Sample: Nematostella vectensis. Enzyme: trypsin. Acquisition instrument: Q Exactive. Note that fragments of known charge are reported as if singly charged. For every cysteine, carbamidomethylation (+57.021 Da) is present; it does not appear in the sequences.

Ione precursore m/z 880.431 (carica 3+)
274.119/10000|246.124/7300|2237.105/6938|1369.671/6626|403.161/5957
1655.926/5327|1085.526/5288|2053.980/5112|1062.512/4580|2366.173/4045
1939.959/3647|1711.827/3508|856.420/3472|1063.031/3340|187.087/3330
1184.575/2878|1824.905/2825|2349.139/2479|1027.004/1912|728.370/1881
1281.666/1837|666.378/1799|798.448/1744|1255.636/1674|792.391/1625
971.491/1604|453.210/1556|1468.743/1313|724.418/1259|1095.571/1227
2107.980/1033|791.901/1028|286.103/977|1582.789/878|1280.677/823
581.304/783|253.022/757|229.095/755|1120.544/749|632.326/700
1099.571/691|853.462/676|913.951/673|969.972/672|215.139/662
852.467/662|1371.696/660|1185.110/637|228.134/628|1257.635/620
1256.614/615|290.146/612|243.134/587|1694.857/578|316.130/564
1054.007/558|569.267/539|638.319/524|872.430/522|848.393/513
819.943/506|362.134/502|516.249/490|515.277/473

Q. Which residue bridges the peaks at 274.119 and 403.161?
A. The spacing of 129.042 matches glutamate (E), whose residue mass is 129.043.

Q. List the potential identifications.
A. SWELANNIENVNGIDEIFKYDR
Chance of being right: 0.99

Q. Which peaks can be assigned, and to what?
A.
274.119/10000 b2|246.124/7300 a2|2237.105/6938 y19|1369.671/6626 y11|403.161/5957 b3
1655.926/5327 ?|1085.526/5288 y8|2053.980/5112 ?|1062.512/4580 y18^2|2366.173/4045 y20
1939.959/3647 ?|1711.827/3508 y14|856.420/3472 y14^2|1063.031/3340 ?|187.087/3330 ?
1184.575/2878 ?|1824.905/2825 y15|2349.139/2479 y20-NH3|1027.004/1912 y17^2|728.370/1881 y5
1281.666/1837 ?|666.378/1799 ?|798.448/1744 ?|1255.636/1674 y10|792.391/1625 ?
971.491/1604 ?|453.210/1556 y3|1468.743/1313 y12|724.418/1259 ?|1095.571/1227 ?
2107.980/1033 ?|791.901/1028 y13^2|286.103/977 ?|1582.789/878 y13|1280.677/823 ?
581.304/783 y4|253.022/757 ?|229.095/755 int. NN|1120.544/749 ?|632.326/700 ?
1099.571/691 ?|853.462/676 ?|913.951/673 ?|969.972/672 y16^2|215.139/662 int. EL-CO
852.467/662 ?|1371.696/660 ?|1185.110/637 ?|228.134/628 int. NI|1257.635/620 ?
1256.614/615 ?|290.146/612 y2|243.134/587 int. EL|1694.857/578 ?|316.130/564 int. WE
1054.007/558 y18-NH3^2|569.267/539 b5-H2O|638.319/524 ?|872.430/522 ?|848.393/513 ?
819.943/506 ?|362.134/502 ?|516.249/490 b4|515.277/473 ?

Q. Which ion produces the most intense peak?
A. Peak at m/z 274.119, assigned b2: the first 2 residues (SW), charge 1+.

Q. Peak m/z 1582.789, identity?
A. The peak at m/z 1582.789 is assigned to y13, which represents the last 13 residues (NVNGIDEIFKYDR), charge 1+.